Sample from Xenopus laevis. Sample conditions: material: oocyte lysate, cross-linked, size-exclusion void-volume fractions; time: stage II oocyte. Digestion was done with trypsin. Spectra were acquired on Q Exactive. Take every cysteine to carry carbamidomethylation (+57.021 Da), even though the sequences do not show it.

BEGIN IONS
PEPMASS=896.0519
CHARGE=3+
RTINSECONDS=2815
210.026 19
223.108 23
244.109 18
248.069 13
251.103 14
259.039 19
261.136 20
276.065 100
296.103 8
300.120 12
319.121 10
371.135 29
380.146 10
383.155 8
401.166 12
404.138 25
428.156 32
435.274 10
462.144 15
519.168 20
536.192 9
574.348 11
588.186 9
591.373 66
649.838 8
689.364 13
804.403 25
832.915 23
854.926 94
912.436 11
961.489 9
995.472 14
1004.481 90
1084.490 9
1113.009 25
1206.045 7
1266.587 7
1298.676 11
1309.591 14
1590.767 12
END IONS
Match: DCWGCPSDTPALSTCSNADIFRR
Chance of being right: 0.90
Mods: only the fixed ones | Elemental formula: C110H168N34O39S3 | Precursor error: -1.2 ppm | Explained intensity: 68% | Backbone bonds with an ion: 8 of 22 | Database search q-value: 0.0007
Fragment annotation: 244.109 -> int. WG, 248.069 -> a2, 276.065 -> b2, 300.120 -> int. PSD, 401.166 -> int. PSDT, 404.138 -> int. CWG, 462.144 -> b3, 519.168 -> b4, 574.348 -> y4-NH3, 591.373 -> y4, 804.403 -> y14++, 854.926 -> y15++, 912.436 -> y16++, 961.489 -> y8-NH3, 995.472 -> y18-H2O++, 1004.481 -> y18++, 1084.490 -> y19++, 1113.009 -> y20++, 1206.045 -> y21++, 1309.591 -> y11-NH3, 1590.767 -> y14-NH3